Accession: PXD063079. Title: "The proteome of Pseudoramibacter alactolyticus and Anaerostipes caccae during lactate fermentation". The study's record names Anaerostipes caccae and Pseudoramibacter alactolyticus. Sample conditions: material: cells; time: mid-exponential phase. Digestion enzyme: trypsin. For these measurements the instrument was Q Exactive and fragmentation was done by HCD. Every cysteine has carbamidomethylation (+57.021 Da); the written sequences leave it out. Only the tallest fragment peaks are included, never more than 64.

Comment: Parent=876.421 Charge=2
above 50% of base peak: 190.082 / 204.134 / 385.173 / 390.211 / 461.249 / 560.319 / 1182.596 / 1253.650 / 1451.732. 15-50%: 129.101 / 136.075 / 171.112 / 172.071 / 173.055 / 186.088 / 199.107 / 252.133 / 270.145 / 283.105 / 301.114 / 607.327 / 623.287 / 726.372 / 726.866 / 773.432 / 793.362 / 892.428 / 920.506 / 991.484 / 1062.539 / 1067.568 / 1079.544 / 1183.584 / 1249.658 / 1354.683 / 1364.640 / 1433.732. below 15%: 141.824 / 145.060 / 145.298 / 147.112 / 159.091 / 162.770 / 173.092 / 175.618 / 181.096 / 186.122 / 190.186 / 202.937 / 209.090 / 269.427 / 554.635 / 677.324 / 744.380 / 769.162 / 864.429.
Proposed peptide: DGQPTADFFNVVAWGK
Confidence: near certain, 99%
Chemical formula: C81H114N20O24 | Calculated monoisotopic mass: 1750.8315 Da | Intensity explained: 70% | Bonds covered: 13 of 15 | From protein: Single-stranded DNA-binding protein (HMP0721_1845, E6MIL0) | Taxon: Pseudoramibacter alactolyticus | Precursor neutral mass: 1750.827 Da
Interpreted peaks: 147.11 is y(1) | 204.13 is y(2) | 390.21 is y(3) | 461.25 is y(4) | 560.32 is y(5) | 773.43 is y(7) | 920.51 is y(8) | 1067.57 is y(9) | 1182.60 is y(10) | 1253.65 is y(11) | 1354.68 is y(12) | 1451.73 is y(13) | 726.37 is y(13)^2 | 173.06 is b(2) | 301.11 is b(3) | 129.10 is y(1)-18 | 186.12 is y(2)-18 | 1433.73 is y(13)-18 | 283.11 is b(3)-18 | 145.06 is a(2) | 171.11 is internal VA | 173.09 is internal TA | 181.10 is internal PT-18 | 186.09 is internal GQ | 199.11 is internal PT | 252.13 is internal PTA-18 | 270.15 is internal PTA | 385.17 is internal PTAD | 159.09 is imm W